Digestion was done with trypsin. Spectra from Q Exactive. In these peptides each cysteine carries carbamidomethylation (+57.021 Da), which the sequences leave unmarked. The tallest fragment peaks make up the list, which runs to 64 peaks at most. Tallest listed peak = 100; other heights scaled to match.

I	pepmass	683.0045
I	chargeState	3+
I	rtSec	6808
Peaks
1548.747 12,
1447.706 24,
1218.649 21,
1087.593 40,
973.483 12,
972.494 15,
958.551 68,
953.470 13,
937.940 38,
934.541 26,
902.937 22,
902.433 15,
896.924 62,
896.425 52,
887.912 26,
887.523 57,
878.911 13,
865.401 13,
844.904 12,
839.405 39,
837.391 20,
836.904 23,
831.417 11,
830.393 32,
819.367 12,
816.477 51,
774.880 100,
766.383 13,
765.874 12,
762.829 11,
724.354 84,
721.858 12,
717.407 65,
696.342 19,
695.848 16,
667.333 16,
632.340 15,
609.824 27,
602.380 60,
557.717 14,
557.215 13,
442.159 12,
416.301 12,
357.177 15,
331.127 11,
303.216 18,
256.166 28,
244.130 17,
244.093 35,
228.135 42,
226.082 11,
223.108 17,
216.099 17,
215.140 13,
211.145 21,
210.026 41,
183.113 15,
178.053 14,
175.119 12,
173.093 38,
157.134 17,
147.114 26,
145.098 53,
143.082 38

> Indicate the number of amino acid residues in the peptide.
Residue count: 19.

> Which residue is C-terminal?
The residue is lysine (K).

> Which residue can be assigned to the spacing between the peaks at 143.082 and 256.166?
Between the peaks lies a gap of 113.084, matching leucine or isoleucine (L/I), for which the residue mass is 113.084.

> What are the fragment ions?
774.880: y_14 2+; 724.354: y_13 2+; 958.551: y_8; 717.407: y_5; 896.924: y_16 2+ isotope; 602.380: y_4; 887.523: y_7; 896.425: y_16 2+; 816.477: y_6; 228.135: int. LN; 1087.593: y_9; 839.405: y_15 2+; 143.082: b_2; 244.093: int. NE; 830.393: y_15-H2O 2+; 256.166: b_3; 609.824: y_10 2+; 147.114: y_1; 887.912: y_16-NH3 2+; 1447.706: y_13; 1218.649: y_10; 696.342: b_8-H2O; 303.216: y_2; 216.099: int. TGG; 695.848: y_12 2+; 667.333: y_11 2+; 357.177: int. LNE; 416.301: y_3; 1548.747: y_14; 765.874: y_14-H2O 2+; 331.127: int. TGGD; 226.082: int. NE-H2O

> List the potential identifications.
AALNETGGDMEAAVDWLRK
Confidence: secure

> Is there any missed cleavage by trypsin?
Yes, 1; the enzyme did not cut after R18.

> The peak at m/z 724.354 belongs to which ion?
The peak at m/z 724.354 is assigned to y_13 2+, which represents the last 13 residues (GGDMEAAVDWLRK), charge 2+.